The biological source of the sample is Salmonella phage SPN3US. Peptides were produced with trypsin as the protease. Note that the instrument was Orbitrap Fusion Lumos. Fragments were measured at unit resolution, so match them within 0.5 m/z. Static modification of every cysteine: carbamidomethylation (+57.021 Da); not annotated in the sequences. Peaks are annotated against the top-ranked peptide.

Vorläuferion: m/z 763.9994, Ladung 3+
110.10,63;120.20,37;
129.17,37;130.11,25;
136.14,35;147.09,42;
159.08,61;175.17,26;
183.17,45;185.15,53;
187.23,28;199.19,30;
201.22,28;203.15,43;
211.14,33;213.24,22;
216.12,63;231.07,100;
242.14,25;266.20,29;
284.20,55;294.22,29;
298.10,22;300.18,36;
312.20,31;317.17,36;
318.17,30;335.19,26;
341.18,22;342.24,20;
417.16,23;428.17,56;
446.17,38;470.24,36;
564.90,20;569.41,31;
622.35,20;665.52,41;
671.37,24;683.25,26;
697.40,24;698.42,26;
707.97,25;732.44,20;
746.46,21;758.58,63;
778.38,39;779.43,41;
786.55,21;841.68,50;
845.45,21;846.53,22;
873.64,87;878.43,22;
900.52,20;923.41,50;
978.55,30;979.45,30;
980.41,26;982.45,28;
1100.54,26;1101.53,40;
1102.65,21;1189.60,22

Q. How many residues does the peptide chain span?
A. It contains 18 residues.

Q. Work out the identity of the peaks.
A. y1 147.09, y2 284.20, y3 470.24, y4 569.41, y5 698.42, y6 845.45, y7 982.45, y10(2+) 665.52, y11(2+) 758.58, y13(2+) 873.64, y14(2+) 923.41, b2 231.07, b4 446.17, y1-18 129.17, y2-18 266.20, b4-18 428.17, a2 203.15, Imm-H 110.10, Imm-F 120.20, Imm-W 159.08

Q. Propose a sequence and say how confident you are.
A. {"DDSQVTEWAEM[+15.9949]HFEVWHK": 0.99}

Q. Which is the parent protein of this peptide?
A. Uncharacterized protein (SPN3US_0215, G5DEV8), residues 72 to 89.

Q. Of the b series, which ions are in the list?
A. b2 and b4.